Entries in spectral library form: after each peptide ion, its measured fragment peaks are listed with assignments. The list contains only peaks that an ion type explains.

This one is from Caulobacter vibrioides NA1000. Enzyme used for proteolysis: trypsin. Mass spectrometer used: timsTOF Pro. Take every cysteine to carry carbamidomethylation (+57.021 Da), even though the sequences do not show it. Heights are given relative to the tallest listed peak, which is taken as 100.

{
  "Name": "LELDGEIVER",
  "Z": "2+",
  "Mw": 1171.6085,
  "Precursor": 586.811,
  "peak_list": [[229.12,3,"int(LD)"],[243.13,13,"b2"],[304.16,3,"y2"],[356.22,4,"b3"],[403.22,11,"y3"],[415.18,3,"int(ELDG)"],[498.29,4,"y4-H2O"],[516.31,44,"y4"],[528.27,3,"b5"],[577.81,6,"p-H2O²⁺"],[639.31,3,"b6-H2O"],[645.36,7,"y5"],[657.31,3,"b6"],[702.37,62,"y6"],[799.40,4,"y7-H2O"],[817.40,86,"y7"],[930.49,100,"y8"],[1059.53,33,"y9"]]
}
Certainty: near certain

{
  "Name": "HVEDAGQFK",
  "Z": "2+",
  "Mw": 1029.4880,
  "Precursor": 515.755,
  "peak_list": [[209.14,4,"a2"],[294.18,9,"y2"],[348.16,9,"b3-H2O"],[422.23,4,"y3"],[479.26,7,"y4"],[481.20,7,"b4"],[506.73,5,"p-H2O²⁺"],[524.25,9,"a5"],[534.23,4,"b5-H2O"],[550.30,17,"y5"],[552.24,9,"b5"],[609.26,9,"b6"],[665.33,9,"y6"],[719.31,4,"b7-H2O"],[737.31,10,"b7"],[776.35,9,"y7-H2O"],[794.36,26,"y7"],[893.43,30,"y8"],[1030.49,100,"p"]]
}
Certainty: very likely

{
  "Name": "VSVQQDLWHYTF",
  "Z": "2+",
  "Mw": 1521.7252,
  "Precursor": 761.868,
  "peak_list": [[267.13,28,"y2"],[268.16,75,"b3-H2O"],[414.23,52,"b4"],[549.25,47,"y4-H2O"],[567.26,82,"y4"],[588.26,18,"int(WHYT)"],[610.28,20,"y9-H2O²⁺"],[628.81,23,"b10²⁺"],[639.31,32,"b6-H2O"],[660.31,21,"y10-NH3²⁺"],[668.82,25,"y10²⁺"],[670.33,20,"b11-H2O²⁺"],[752.86,30,"p-H2O²⁺"],[753.33,100,"y5"],[770.40,20,"b7"],[866.43,26,"y6"],[867.42,28,"y6 iso1"],[981.46,28,"y7"],[1092.49,21,"y8-NH3"],[1109.51,74,"y8"],[1219.55,63,"y9-H2O"],[1237.56,58,"y9"],[1423.65,76,"y11"]]
}
Certainty: near certain